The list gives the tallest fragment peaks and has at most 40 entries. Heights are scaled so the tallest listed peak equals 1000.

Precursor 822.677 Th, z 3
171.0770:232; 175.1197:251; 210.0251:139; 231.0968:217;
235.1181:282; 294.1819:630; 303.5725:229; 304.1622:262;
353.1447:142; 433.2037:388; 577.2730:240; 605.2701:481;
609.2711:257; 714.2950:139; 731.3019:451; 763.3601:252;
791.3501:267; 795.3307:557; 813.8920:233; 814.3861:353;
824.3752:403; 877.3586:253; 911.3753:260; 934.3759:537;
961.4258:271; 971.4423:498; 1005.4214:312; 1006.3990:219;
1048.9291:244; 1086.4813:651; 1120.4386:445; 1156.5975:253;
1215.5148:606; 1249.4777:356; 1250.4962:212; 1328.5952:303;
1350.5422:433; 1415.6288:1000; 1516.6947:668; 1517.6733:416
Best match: (pyro)-QATSPHWSTHTEDAGYC(cam)MEFK
Estimated confidence: firm
Modifications: cyclisation to pyroglutamate on the N-terminus and carbamidomethylation on C17
Elemental formula: C107H148N28O36S2
Monoisotopic mass: 2465.0052 Da
Explained intensity: 40%
Bond coverage: 10 of 20
Protein match: Somatomedin-B and thrombospondin type-1 domain-containing protein (SBSPON, Q8IVN8)
Taxon: Homo sapiens
Precursor neutral mass: 2465.009 Da
Residues the ladder does not order: Q1-H6, S8-H10, C17-E19, F20-K21
Labelled peaks:
171.0770:232 (?); 175.1197:251 (?); 210.0251:139 (?); 231.0968:217 (?);
235.1181:282 (?); 294.1819:630 (y2); 303.5725:229 (?); 304.1622:262 (?);
353.1447:142 (b4-H2O); 433.2037:388 (?); 577.2730:240 (a6); 605.2701:481 (b6);
609.2711:257 (b11 2+); 714.2950:139 (y5); 731.3019:451 (b13 2+); 763.3601:252 (?);
791.3501:267 (b7); 795.3307:557 (b15 2+); 813.8920:233 (?); 814.3861:353 (?);
824.3752:403 (?); 877.3586:253 (y6); 911.3753:260 (?); 934.3759:537 (y7);
961.4258:271 (b9-H2O); 971.4423:498 (?); 1005.4214:312 (y8); 1006.3990:219 (?);
1048.9291:244 (?); 1086.4813:651 (?); 1120.4386:445 (y9); 1156.5975:253 (?);
1215.5148:606 (?); 1249.4777:356 (y10); 1250.4962:212 (?); 1328.5952:303 (?);
1350.5422:433 (y11); 1415.6288:1000 (?); 1516.6947:668 (?); 1517.6733:416 (?)

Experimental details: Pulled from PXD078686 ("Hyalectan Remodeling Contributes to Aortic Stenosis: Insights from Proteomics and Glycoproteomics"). This one is from Homo sapiens. Sample details: material: aortic valve leaflet; extract: 4 M guanidine hydrochloride extract (core matrisome), deglycosylated. Proteolysis was carried out with trypsin. The measurements used Q Exactive HF as the mass spectrometer and HCD for fragmentation.